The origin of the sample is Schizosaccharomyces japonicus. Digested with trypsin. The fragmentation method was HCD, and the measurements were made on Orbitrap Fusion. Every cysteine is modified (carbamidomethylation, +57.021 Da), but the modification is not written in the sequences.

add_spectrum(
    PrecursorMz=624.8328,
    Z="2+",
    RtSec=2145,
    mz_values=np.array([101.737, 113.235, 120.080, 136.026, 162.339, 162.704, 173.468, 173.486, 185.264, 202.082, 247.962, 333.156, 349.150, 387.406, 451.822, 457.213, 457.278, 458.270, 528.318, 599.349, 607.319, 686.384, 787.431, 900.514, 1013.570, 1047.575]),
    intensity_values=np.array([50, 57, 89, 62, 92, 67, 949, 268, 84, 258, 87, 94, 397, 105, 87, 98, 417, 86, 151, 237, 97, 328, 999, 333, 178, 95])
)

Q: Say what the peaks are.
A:
y4: 457.278
y5: 528.318
y6: 599.349
y7: 686.384
y8: 787.431
y9: 900.514
y10: 1047.575
b2: 202.082
b3: 349.150
imm F: 120.080

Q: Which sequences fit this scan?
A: SNFLTSAAPNVK
ID confidence: 0.99